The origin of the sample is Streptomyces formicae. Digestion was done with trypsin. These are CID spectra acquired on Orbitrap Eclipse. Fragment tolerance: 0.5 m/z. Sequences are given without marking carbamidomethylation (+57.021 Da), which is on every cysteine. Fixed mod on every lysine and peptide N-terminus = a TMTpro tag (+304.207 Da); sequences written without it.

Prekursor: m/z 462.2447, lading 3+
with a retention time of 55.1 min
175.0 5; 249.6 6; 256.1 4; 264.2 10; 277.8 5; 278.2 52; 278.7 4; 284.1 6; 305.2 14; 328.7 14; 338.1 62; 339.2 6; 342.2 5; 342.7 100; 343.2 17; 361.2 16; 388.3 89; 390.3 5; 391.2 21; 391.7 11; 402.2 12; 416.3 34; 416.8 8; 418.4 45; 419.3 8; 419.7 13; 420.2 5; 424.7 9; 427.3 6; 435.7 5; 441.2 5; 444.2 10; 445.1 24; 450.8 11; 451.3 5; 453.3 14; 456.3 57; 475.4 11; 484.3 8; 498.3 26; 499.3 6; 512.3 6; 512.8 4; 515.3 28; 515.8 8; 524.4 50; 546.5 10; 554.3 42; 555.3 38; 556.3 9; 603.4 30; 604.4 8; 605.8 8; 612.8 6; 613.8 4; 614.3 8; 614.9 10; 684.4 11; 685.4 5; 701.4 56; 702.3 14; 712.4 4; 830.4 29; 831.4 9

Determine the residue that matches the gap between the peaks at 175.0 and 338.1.
They sit 163.1 apart, and that matches tyrosine (Y) (residue mass 163.1).

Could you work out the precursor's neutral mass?
1383.712 Da = 3 × (m/z − 1.00728).

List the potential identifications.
{"LHEFSEYR": 0.99}

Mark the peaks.
y1 = 175.0; y2 = 338.1; y4 = 554.3; y4++ = 277.8; y5 = 701.4; y6 = 830.4; y7++ = 484.3; b1 = 418.4; b3 = 684.4; b3++ = 342.7; b6++ = 524.4; b7++ = 605.8; y7-H2O++ = 475.4; b5-H2O++ = 450.8; b6-H2O++ = 515.3; a1 = 390.3; parent-H2O+++ = 456.3; b1 13C = 419.3; b3 13C = 685.4; y5 13C = 702.3

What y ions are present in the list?
y1, y2, y4, y5, y6 and y7.

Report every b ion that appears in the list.
b1, b3, b6 and b7.

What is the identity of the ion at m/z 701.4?
m/z: 701.4 | Ion: y5 | Description: the last 5 residues (FSEYR), charge 1+